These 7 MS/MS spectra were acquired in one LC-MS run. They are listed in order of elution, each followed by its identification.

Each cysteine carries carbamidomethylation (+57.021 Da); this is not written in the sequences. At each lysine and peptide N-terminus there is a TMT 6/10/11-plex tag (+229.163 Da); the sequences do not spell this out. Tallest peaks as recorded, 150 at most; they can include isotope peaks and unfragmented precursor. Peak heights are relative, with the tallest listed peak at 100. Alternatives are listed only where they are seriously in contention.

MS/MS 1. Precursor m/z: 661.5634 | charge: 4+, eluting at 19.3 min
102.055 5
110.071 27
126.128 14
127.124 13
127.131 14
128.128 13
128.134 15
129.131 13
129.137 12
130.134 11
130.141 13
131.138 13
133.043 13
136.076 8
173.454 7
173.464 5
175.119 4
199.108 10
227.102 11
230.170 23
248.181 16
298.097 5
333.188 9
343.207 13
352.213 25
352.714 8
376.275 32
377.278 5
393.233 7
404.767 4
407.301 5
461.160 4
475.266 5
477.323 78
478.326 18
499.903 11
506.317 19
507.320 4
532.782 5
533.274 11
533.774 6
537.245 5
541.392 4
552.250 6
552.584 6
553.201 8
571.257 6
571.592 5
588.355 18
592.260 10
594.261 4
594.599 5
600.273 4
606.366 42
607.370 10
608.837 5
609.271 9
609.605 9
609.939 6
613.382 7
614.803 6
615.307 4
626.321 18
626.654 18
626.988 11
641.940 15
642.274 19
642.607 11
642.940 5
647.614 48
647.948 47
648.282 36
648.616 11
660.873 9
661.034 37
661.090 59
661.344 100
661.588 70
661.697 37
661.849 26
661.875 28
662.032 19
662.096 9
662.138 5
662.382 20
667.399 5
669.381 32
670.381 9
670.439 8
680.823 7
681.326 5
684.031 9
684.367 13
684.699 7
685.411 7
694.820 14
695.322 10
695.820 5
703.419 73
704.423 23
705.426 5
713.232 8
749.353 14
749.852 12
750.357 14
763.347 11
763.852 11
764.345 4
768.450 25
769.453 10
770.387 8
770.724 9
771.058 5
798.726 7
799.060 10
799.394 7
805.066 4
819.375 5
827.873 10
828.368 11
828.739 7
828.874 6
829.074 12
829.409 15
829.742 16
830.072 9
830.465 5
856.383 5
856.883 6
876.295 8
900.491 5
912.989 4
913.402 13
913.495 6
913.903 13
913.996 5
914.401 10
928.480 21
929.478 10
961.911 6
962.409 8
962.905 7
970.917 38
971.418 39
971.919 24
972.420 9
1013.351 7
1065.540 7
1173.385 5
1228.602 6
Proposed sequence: YLYVCHYCHEGNDPETK [99%]
Intensity explained: 58%; Backbone bonds with an ion: 16 of 16
Peak annotations:
mz,ion
102.055,immonium E
110.071,immonium H
126.128,reporter
127.124,reporter
127.131,reporter
128.128,reporter
128.134,reporter
129.131,reporter
129.137,reporter
130.134,reporter
130.141,reporter
131.138,reporter
133.043,immonium C(cam)
136.076,immonium Y
199.108,PE-CO internal
227.102,PE internal
230.170,whole tag
298.097,CH internal
343.207,y4-H2O^2
352.213,y4^2
352.714,y4^2+i
376.275,y1
377.278,y1+i
393.233,b1
461.160,CHY internal
477.323,y2
478.326,y2+i
506.317,b2
507.320,b2+i
533.274,b6^2
533.774,b6^2+i
552.250,b10^3
552.584,b10^3+i
571.257,b11^3
571.592,b11^3+i
588.355,y3-H2O
606.366,y3
607.370,y3+i
609.271,b12^3
609.605,b12^3+i
609.939,b12^3+2i
614.803,b7^2
615.307,b7^2+i
647.614,b13^3
647.948,b13^3+i
648.282,b13^3+2i
648.616,b13^3+3i
669.381,b3
670.381,b3+i
685.411,y4-H2O
694.820,b8^2
695.322,b8^2+i
695.820,b8^2+2i
703.419,y4
704.423,y4+i
705.426,y4+2i
763.347,b9^2
763.852,b9^2+i
768.450,b4
769.453,b4+i
827.873,b10^2
828.368,b10^2+i
828.874,b10^2+2i
856.383,b11^2
856.883,b11^2+i
900.491,a5
913.402,b12^2
913.903,b12^2+i
914.401,b12^2+2i
928.480,b5
929.478,b5+i
961.911,b13-H2O^2
962.409,b13-H2O^2+i
962.905,b13-H2O^2+2i
970.917,b13^2
971.418,b13^2+i
971.919,b13^2+2i
972.420,b13^2+3i
1065.540,b6
1228.602,b7

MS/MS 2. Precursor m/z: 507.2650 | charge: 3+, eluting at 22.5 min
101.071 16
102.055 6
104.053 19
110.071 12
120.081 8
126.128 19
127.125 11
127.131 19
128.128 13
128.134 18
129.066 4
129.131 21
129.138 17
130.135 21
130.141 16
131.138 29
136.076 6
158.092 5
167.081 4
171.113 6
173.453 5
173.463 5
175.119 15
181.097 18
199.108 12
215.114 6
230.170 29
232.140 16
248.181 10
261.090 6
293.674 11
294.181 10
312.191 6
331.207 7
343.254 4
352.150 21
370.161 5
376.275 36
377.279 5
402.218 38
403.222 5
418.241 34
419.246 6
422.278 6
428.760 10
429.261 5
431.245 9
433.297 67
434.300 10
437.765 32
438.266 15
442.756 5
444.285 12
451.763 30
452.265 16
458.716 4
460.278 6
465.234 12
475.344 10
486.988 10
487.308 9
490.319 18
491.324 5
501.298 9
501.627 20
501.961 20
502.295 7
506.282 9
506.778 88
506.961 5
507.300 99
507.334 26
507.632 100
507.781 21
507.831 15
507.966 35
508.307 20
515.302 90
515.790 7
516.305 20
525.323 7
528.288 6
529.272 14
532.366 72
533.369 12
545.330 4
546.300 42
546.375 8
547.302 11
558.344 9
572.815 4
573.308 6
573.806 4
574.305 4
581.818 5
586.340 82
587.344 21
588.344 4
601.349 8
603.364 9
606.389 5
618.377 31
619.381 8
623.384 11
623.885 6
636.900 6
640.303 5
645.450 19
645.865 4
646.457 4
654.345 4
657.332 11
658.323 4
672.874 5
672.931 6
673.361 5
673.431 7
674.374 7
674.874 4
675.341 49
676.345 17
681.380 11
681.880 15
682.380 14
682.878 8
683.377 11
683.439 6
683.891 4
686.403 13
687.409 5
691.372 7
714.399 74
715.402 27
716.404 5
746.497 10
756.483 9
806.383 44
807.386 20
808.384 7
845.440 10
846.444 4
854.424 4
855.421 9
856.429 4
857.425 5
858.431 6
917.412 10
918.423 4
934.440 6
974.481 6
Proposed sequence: GDLAQMEQSVGR [99%]
Intensity explained: 43%; Backbone bonds with an ion: 10 of 11
Peak annotations:
mz,ion
101.071,immonium Q
102.055,immonium E
104.053,immonium M
126.128,reporter
127.125,reporter
127.131,reporter
128.128,reporter
128.134,reporter
129.131,reporter
129.138,reporter
130.135,reporter
130.141,reporter
131.138,reporter
158.092,y1-NH3
175.119,y1
215.114,y2-NH3
230.170,whole tag
232.140,y2
261.090,ME internal
331.207,y3
402.218,b2
403.222,b2+i
418.241,y4
419.246,y4+i
458.716,y8-H2O^2
487.308,a3
515.302,b3
516.305,b3+i
528.288,y5-H2O
529.272,y5-NH3
546.300,y5
547.302,y5+i
558.344,a4
586.340,b4
587.344,b4+i
588.344,b4+2i
657.332,y6-H2O
675.341,y6
676.345,y6+i
686.403,a5
687.409,a5+i
714.399,b5
715.402,b5+i
716.404,b5+2i
806.383,y7
807.386,y7+i
808.384,y7+2i
845.440,b6
846.444,b6+i
917.412,y8-NH3
918.423,y8-NH3+i
934.440,y8
974.481,b7

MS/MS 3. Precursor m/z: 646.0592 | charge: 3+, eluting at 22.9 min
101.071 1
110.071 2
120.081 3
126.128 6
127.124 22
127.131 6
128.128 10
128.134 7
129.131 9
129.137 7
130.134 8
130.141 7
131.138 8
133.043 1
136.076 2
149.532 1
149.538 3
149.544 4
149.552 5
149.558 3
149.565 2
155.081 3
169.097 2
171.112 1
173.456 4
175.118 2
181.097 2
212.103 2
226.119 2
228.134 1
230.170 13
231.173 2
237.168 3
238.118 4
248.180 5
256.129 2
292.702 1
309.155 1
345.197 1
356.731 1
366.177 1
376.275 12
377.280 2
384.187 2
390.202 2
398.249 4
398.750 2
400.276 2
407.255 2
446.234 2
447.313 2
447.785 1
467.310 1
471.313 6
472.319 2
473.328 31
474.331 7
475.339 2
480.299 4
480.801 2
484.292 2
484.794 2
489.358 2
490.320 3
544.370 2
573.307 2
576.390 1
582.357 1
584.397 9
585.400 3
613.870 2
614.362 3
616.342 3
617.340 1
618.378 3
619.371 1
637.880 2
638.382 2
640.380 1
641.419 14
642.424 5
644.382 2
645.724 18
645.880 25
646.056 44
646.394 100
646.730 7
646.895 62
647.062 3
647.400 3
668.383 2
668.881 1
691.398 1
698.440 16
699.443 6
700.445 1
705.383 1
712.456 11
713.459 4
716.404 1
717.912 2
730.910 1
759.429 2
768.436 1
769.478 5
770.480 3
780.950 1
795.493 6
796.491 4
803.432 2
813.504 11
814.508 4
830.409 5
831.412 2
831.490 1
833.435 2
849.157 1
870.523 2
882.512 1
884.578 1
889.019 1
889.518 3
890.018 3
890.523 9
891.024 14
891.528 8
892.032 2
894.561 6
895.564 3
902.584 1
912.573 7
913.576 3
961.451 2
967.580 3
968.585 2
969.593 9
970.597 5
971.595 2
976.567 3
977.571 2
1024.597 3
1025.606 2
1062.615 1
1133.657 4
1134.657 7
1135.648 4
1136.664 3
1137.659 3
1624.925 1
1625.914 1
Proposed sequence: VAALQTVGPTAGPAPK [99%]
Intensity explained: 62%; Backbone bonds with an ion: 14 of 15
Peak annotations:
mz,ion
101.071,immonium Q
126.128,reporter
127.124,reporter
127.131,reporter
128.128,reporter
128.134,reporter
129.131,reporter
129.137,reporter
130.134,reporter
130.141,reporter
131.138,reporter
155.081,GP internal
169.097,PA internal
226.119,AGP internal
230.170,whole tag
231.173,whole tag+i
237.168,y2^2
238.118,GPT-H2O internal
256.129,GPT internal
376.275,y1
377.280,y1+i
400.276,b2
471.313,b3
472.319,b3+i
473.328,y2
474.331,y2+i
484.292,y8^2
484.794,y8^2+i
544.370,y3
584.397,b4
585.400,b4+i
640.380,precursor-NH3^3
641.419,y4
642.424,y4+i
646.056,precursor^3
646.394,precursor^3+i
646.730,precursor^3+2i
647.062,precursor^3+3i
668.383,y12-NH3^2
668.881,y12-NH3^2+i
698.440,y5
699.443,y5+i
700.445,y5+2i
712.456,b5
713.459,b5+i
769.478,y6
770.480,y6+i
795.493,b6-H2O
796.491,b6-H2O+i
813.504,b6
814.508,b6+i
870.523,y7
884.578,a7
894.561,b7-H2O
895.564,b7-H2O+i
912.573,b7
913.576,b7+i
967.580,y8
968.585,precursor^2
969.593,b8
970.597,b8+i
971.595,b8+2i
1024.597,y9
1025.606,y9+i

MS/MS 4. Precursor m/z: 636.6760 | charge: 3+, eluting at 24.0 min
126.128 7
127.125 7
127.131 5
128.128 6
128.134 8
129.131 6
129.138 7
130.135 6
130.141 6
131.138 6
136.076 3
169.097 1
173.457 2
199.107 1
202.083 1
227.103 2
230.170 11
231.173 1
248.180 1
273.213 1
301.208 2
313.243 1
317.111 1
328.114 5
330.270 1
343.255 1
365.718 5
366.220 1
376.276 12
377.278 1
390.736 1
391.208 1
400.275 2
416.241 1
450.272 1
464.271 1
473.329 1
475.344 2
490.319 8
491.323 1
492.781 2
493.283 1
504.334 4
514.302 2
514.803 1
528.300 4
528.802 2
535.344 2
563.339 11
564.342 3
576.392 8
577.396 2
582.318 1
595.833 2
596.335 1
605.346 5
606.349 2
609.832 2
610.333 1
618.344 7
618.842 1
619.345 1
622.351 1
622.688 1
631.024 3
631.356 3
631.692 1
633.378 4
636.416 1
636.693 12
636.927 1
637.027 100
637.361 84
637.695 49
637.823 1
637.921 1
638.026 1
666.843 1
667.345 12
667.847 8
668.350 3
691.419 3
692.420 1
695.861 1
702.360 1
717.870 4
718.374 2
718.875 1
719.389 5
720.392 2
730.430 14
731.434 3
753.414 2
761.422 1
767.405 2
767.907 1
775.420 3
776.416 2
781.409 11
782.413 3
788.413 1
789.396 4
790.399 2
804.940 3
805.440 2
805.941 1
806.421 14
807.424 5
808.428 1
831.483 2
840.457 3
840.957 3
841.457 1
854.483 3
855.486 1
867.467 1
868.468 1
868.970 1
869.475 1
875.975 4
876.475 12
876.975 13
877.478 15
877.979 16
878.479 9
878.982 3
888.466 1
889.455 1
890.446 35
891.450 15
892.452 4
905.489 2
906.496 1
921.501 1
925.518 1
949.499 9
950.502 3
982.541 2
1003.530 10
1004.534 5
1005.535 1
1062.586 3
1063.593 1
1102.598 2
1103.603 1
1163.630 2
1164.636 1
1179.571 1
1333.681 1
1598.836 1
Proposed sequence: IGYPDDIVSNDNK [99%]
Intensity explained: 32%; Backbone bonds with an ion: 11 of 12
Peak annotations:
mz,ion
126.128,reporter
127.125,reporter
127.131,reporter
128.128,reporter
128.134,reporter
129.131,reporter
129.138,reporter
130.135,reporter
130.141,reporter
131.138,reporter
136.076,immonium Y
230.170,whole tag
231.173,whole tag+i
317.111,SND internal
328.114,PDD internal
343.255,b1
376.276,y1
377.278,y1+i
400.275,b2
490.319,y2
491.323,y2+i
535.344,a3
563.339,b3
564.342,b3+i
605.346,y3
606.349,y3+i
702.360,y4-NH3
719.389,y4
720.392,y4+i
775.420,b5
788.413,y5-H2O
789.396,y5-NH3
790.399,y5-NH3+i
806.421,y5
807.424,y5+i
808.428,y5+2i
888.466,y6-NH3
890.446,b6
891.450,b6+i
892.452,b6+2i
905.489,y6
906.496,y6+i
1003.530,b7
1004.534,b7+i
1005.535,b7+2i
1102.598,b8
1103.603,b8+i

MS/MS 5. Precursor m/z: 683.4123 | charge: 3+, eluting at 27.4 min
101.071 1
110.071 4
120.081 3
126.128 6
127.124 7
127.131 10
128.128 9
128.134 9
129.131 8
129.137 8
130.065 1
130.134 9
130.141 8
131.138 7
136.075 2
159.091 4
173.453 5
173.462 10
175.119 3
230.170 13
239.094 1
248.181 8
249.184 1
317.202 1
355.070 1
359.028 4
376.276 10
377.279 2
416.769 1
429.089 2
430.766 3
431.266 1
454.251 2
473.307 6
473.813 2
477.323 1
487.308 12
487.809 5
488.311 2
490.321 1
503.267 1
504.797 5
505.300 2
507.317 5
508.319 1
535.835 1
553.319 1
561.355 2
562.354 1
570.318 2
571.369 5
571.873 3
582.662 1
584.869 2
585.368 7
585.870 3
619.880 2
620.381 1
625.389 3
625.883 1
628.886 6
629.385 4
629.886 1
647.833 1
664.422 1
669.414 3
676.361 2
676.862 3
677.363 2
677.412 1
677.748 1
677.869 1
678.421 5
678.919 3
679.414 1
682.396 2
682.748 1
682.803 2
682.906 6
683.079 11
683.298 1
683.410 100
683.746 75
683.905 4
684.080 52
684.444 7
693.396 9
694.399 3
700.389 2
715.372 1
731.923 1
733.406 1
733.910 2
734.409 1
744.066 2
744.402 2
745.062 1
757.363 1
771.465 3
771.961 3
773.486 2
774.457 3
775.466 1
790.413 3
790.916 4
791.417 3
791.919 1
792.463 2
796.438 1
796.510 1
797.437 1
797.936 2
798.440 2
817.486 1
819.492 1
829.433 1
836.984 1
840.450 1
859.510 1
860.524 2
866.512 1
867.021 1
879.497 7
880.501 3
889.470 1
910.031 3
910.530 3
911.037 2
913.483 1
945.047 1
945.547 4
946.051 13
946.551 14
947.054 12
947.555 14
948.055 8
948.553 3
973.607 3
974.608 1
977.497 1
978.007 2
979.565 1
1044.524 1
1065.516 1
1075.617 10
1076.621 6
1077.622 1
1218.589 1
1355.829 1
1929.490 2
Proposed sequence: SGEKIPVSVWMK [99%]
Intensity explained: 65%; Backbone bonds with an ion: 10 of 11
Peak annotations:
mz,ion
126.128,reporter
127.124,reporter
127.131,reporter
128.128,reporter
128.134,reporter
129.131,reporter
129.137,reporter
130.134,reporter
130.141,reporter
131.138,reporter
159.091,immonium W
230.170,whole tag
317.202,b1
376.276,y1
377.279,y1+i
430.766,b4^2
431.266,b4^2+i
487.308,b5^2
487.809,b5^2+i
488.311,b5^2+2i
503.267,b3
507.317,y2
508.319,y2+i
535.835,b6^2
585.368,b7^2
585.870,b7^2+i
619.880,b8-H2O^2
620.381,b8-H2O^2+i
628.886,b8^2
629.385,b8^2+i
629.886,b8^2+2i
669.414,b9-H2O^2
677.412,precursor-H2O^3
677.748,precursor-H2O^3+i
678.421,b9^2
678.919,b9^2+i
679.414,b9^2+2i
683.410,precursor^3
683.746,precursor^3+i
684.080,precursor^3+2i
693.396,y3
694.399,y3+i
771.465,b10^2
771.961,b10^2+i
773.486,y9^2
774.457,y4-H2O
775.466,y4-H2O+i
792.463,y4
836.984,b11^2
860.524,b4
866.512,y11^2
867.021,y11^2+i
879.497,y5
880.501,y5+i
973.607,b5
974.608,b5+i
1075.617,y7
1076.621,y7+i
1077.622,y7+2i
1355.829,b9

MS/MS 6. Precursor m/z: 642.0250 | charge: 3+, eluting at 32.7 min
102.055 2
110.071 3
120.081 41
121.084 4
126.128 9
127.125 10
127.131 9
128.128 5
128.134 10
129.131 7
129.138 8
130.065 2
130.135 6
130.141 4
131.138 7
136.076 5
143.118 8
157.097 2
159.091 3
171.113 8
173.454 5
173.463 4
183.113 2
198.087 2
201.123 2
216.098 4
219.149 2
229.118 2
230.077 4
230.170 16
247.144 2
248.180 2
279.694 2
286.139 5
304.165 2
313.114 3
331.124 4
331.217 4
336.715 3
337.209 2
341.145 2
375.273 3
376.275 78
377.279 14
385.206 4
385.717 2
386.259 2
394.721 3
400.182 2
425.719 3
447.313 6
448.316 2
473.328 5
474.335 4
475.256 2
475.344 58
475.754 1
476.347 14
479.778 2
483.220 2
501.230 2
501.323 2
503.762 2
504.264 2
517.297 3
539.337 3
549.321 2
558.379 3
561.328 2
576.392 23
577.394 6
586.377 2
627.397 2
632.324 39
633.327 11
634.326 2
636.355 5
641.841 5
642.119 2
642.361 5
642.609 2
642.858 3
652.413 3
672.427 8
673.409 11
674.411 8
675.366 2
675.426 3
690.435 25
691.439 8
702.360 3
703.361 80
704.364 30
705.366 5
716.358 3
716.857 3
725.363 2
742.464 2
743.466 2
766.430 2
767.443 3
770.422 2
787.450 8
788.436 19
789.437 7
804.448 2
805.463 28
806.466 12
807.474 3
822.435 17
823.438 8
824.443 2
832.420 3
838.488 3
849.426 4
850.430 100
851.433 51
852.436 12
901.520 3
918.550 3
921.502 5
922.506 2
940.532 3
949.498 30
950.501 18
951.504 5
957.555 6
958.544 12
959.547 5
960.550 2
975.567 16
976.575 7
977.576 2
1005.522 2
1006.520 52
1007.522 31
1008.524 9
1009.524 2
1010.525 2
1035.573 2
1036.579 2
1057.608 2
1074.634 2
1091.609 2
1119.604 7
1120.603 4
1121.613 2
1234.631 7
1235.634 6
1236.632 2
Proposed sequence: TWDAFVGLDNTVK [99%]
Intensity explained: 89%; Backbone bonds with an ion: 12 of 12
Peak annotations:
mz,ion
120.081,immonium F
121.084,immonium F+i
126.128,reporter
127.125,reporter
127.131,reporter
128.128,reporter
128.134,reporter
129.131,reporter
129.138,reporter
130.135,reporter
130.141,reporter
131.138,reporter
143.118,GL-CO internal
157.097,VG internal
159.091,immonium W
171.113,GL internal
183.113,TV-H2O internal
198.087,NT-H2O internal
201.123,TV internal
216.098,NT internal
219.149,FV-CO internal
229.118,LD internal
230.077,DN internal
230.170,whole tag
247.144,FV internal
279.694,y3-H2O^2
286.139,GLD internal
304.165,FVG internal
313.114,DNT-H2O internal
331.124,DNT internal
331.217,b1
336.715,y4-H2O^2
337.209,y4-NH3^2
376.275,y1
377.279,y1+i
385.206,VGLD internal
394.721,y5-NH3^2
400.182,GLDN internal
475.344,y2
476.347,y2+i
479.778,y7-NH3^2
517.297,b2
558.379,y3-H2O
576.392,y3
577.394,y3+i
632.324,b3
633.327,b3+i
634.326,b3+2i
636.355,precursor-NH3^3
672.427,y4-H2O
673.409,y4-NH3
675.366,a4
690.435,y4
691.439,y4+i
703.361,b4
704.364,b4+i
705.366,b4+2i
787.450,y5-H2O
788.436,y5-NH3
789.437,y5-NH3+i
805.463,y5
806.466,y5+i
807.474,y5+2i
822.435,a5
823.438,a5+i
824.443,a5+2i
832.420,b5-H2O
850.430,b5
851.433,b5+i
852.436,b5+2i
901.520,y6-NH3
918.550,y6
921.502,a6
922.506,a6+i
949.498,b6
950.501,b6+i
951.504,b6+2i
957.555,y7-H2O
958.544,y7-NH3
959.547,y7-NH3+i
960.550,y7-NH3+2i
975.567,y7
976.575,y7+i
977.576,y7+2i
1006.520,b7
1007.522,b7+i
1008.524,b7+2i
1057.608,y8-NH3
1074.634,y8
1091.609,a8
1119.604,b8
1120.603,b8+i
1121.613,b8+2i
1234.631,b9
1235.634,b9+i
1236.632,b9+2i
Likely co-fragmented peptide: M[+15.9949]LAIYDGFDGFAK [z=3] - y2 447.313, b3 561.328, b4 674.411, y5 766.430, b7 1009.524

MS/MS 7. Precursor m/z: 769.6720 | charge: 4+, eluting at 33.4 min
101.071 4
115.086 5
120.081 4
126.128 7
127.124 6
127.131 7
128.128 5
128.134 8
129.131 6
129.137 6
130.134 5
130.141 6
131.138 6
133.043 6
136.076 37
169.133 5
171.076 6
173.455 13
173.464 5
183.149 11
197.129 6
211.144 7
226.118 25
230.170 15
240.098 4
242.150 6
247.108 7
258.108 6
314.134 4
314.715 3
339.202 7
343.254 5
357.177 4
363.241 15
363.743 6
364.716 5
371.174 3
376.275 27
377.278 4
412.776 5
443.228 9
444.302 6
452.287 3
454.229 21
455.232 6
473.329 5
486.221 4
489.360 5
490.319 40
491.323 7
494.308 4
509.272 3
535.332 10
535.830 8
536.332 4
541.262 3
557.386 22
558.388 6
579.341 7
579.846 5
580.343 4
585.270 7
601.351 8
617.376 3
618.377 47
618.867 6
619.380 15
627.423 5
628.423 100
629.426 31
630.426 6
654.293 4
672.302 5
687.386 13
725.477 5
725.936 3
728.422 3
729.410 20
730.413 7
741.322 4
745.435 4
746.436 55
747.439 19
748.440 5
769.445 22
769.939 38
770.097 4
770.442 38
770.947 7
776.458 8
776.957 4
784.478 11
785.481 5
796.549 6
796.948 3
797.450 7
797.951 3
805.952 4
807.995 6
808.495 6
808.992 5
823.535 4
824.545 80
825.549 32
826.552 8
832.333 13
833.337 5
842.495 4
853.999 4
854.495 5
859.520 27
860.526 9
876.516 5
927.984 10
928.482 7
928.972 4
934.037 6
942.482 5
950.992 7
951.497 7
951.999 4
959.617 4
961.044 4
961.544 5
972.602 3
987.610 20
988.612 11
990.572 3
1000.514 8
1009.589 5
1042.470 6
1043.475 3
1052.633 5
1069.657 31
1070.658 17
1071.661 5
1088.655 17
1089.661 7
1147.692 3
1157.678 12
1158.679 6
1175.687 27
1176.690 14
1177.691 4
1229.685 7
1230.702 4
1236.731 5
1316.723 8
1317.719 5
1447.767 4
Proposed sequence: LTLAPVYTSPQLDMSCPLLQQNK [99%]
Intensity explained: 71%; Backbone bonds with an ion: 19 of 22
Peak annotations:
mz,ion
101.071,immonium Q
126.128,reporter
127.124,reporter
127.131,reporter
128.128,reporter
128.134,reporter
129.131,reporter
129.137,reporter
130.134,reporter
130.141,reporter
131.138,reporter
133.043,immonium C(cam)
136.076,immonium Y
169.133,PV-CO internal
183.149,PL-CO internal
197.129,PV internal
211.144,PL internal
226.118,PQ internal
230.170,whole tag
242.150,QL internal
339.202,PQL internal
343.254,b1
357.177,QLD internal
371.174,CPL internal
376.275,y1
377.278,y1+i
444.302,b2
452.287,PLLQ internal
454.229,PQLD internal
455.232,PQLD internal+i
490.319,y2
491.323,y2+i
535.332,y7^2
535.830,y7^2+i
536.332,y7^2+2i
557.386,b3
558.388,b3+i
580.343,PLLQQ internal
585.270,PQLDM internal
601.351,y3-NH3
618.377,y3
619.380,y3+i
628.423,b4
629.426,b4+i
630.426,b4+2i
672.302,PQLDMS internal
725.477,b5
728.422,y4-H2O
729.410,y4-NH3
730.413,y4-NH3+i
746.436,y4
747.439,y4+i
748.440,y4+2i
796.549,a6
824.545,b6
825.549,b6+i
826.552,b6+2i
842.495,y5-NH3
859.520,y5
860.526,y5+i
942.482,y14-NH3^2
950.992,y14^2
951.497,y14^2+i
951.999,y14^2+2i
959.617,a7
972.602,y6
987.610,b7
988.612,b7+i
1052.633,y7-NH3
1069.657,y7
1070.658,y7+i
1071.661,y7+2i
1088.655,b8
1089.661,b8+i
1147.692,a9
1157.678,b9-H2O
1158.679,b9-H2O+i
1175.687,b9
1176.690,b9+i
1177.691,b9+2i
1229.685,y8
1316.723,y9
1317.719,y9+i
1447.767,y10

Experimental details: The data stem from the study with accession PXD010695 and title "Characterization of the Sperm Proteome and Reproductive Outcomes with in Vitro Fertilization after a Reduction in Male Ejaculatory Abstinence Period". Source species: Homo sapiens. The sample: material: sperm from semen; clinical group: normal. The proteins were cleaved with trypsin. Data were collected with HCD fragmentation on Orbitrap Fusion.